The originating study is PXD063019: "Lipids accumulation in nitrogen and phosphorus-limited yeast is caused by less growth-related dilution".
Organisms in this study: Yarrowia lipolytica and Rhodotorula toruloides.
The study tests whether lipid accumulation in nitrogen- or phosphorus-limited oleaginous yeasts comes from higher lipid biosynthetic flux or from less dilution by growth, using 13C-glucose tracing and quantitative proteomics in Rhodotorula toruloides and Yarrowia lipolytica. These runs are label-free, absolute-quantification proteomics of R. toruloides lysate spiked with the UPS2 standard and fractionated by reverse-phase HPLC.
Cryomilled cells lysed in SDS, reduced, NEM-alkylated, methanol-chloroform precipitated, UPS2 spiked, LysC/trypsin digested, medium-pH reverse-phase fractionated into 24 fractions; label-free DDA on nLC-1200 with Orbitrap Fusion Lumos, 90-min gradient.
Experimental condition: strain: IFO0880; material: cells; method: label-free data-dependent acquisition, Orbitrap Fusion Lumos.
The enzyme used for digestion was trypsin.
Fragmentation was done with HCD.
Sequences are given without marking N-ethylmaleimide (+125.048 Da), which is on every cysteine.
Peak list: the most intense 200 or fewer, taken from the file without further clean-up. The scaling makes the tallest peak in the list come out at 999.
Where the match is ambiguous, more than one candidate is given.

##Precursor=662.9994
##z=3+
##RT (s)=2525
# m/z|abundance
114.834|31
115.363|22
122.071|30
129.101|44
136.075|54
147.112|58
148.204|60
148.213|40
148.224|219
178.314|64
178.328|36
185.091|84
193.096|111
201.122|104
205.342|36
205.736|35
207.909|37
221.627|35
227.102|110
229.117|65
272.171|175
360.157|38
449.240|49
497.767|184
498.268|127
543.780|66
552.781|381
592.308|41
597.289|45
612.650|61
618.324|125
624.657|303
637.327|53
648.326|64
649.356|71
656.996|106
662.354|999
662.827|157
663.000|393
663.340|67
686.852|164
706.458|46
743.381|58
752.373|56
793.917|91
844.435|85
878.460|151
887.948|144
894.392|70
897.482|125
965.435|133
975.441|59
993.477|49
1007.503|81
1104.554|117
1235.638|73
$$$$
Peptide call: DPSTTIHGPSPPSSKPEPR, secure, 99%
PTMs: none | Chemical formula: C85H135N25O30 | Mass error: -2.2 ppm | Matched intensity: 41% | Bonds covered: 10 of 18 | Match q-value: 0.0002 | Taxon: Rhodotorula toruloides | Peptide ends: one end was not made by the enzyme | Residues whose order the peaks leave open: G8-S10, P12-E17, P18-R19
Peaks accounted for:
663.000,prec³⁺
624.657,y18³⁺
497.767,y9²⁺
272.171,y2
686.852,y13²⁺
887.948,y17²⁺
498.268,y9²⁺ isotope
897.482,y8
618.324,y12²⁺
656.996,prec-H2O³⁺
793.917,y15²⁺
844.435,y16²⁺
185.091,a2
1235.638,y12
663.340,prec³⁺ isotope
975.441,b10-H2O
743.381,y14²⁺
637.327,int PSTTIH
993.477,b10
449.240,y8²⁺
597.289,b6-H2O
592.308,y17³⁺